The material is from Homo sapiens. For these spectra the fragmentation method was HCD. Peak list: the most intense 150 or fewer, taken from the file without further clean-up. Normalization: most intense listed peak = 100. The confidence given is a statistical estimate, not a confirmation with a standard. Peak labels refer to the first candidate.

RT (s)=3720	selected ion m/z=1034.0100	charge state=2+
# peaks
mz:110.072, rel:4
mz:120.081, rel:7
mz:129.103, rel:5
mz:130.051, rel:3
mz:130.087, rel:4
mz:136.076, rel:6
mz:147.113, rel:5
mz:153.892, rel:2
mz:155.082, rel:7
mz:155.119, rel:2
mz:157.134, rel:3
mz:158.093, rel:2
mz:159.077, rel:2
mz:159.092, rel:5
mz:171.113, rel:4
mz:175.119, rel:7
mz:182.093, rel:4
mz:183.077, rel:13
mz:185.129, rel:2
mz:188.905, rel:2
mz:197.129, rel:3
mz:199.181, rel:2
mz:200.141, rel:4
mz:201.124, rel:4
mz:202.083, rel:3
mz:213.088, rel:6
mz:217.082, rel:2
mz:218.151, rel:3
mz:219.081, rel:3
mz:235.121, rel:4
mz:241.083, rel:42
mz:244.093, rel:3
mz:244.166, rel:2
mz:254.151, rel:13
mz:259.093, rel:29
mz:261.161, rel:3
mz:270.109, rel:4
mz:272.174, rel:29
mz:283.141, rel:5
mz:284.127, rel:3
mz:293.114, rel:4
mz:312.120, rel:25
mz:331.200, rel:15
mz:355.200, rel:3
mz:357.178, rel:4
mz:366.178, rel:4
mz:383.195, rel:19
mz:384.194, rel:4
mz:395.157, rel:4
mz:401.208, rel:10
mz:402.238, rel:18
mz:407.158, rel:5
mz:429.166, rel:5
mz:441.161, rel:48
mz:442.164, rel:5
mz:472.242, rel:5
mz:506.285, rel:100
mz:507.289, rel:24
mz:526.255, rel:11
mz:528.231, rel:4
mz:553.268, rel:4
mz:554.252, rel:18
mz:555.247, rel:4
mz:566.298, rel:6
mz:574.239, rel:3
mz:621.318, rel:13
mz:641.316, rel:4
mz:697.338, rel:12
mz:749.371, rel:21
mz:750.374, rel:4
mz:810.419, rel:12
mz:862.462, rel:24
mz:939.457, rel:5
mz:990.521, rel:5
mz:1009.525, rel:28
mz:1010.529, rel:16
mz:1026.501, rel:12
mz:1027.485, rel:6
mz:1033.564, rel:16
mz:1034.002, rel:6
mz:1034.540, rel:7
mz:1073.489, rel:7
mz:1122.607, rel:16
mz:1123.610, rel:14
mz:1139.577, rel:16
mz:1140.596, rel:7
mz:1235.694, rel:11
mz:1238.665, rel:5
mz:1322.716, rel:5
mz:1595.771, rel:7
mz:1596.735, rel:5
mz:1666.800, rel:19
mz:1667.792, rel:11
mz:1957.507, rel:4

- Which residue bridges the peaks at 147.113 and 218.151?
  A residue mass of 71.037, that of alanine (A), matches the observed gap of 71.038.

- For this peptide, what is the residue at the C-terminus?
  Lysine (K).

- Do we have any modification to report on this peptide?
  No, nothing to report.

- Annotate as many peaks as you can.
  {"120.08": "imm(F)", "129.10": "y1-H2O", "130.09": "y1-NH3", "147.11": "y1", "171.11": "b2", "200.14": "y2-H2O", "201.12": "y2-NH3", "218.15": "y2", "244.17": "a3", "254.15": "b3-H2O", "383.20": "b4-H2O", "401.21": "b4", "566.30": "y5", "697.34": "y6", "810.42": "y7", "939.46": "y8", "1026.50": "y9", "1034.00": "precursor²⁺", "1139.58": "y10", "1238.67": "y11", "1666.80": "y15", "1667.79": "y15 isotope"}

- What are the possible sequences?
  1. IGTEPDTDVLSEIMNSFAK	0.90

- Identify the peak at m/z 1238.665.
  The m/z 1238.665 peak is y11, meaning the last 11 residues (VLSEIMNSFAK), charge 1+.

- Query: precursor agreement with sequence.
  The error is +8.5 ppm, given a calculated m/z of 1034.0012.

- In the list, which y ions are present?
  y1, y2, y5, y6, y7, y8, y9, y10, y11 and y15.

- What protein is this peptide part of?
  Ran-binding protein 6 (RANBP6, O60518), residues 765 to 783.